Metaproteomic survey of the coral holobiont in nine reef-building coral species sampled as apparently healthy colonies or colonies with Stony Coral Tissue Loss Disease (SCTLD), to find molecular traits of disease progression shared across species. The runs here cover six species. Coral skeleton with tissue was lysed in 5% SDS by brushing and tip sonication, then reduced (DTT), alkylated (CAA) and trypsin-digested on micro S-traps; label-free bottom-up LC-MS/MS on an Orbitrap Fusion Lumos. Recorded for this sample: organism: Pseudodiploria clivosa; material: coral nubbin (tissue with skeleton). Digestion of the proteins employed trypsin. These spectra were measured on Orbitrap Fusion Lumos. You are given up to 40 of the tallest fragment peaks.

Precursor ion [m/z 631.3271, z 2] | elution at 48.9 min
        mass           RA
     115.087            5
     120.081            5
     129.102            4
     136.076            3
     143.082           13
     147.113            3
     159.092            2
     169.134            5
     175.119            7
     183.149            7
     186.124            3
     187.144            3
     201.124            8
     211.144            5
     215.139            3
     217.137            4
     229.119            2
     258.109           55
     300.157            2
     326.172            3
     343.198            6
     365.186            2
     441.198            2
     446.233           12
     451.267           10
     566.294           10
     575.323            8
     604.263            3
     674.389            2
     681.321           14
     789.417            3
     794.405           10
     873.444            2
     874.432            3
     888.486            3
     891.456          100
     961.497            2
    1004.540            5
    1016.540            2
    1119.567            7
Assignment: AADLPIDDYIR (0.99)
Formula: C56H88N14O19
Error: +3.7 ppm
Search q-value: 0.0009
Assignments: 115.087 a2 | 136.076 immonium Y | 143.082 b2 | 175.119 y1 | 183.149 internal-LP-CO | 201.124 internal-DL-CO | 211.144 internal-LP | 229.119 internal-DL | 258.109 b3 | 300.157 internal-ADL | 326.172 internal-DLP | 441.198 internal-PIDD | 446.233 y7^2+ | 451.267 y3 | 566.294 y4 | 604.263 internal-PIDDY | 681.321 y5 | 794.405 y6 | 873.444 y7-H2O | 874.432 y7-NH3 | 891.456 y7 | 1004.540 y8 | 1119.567 y9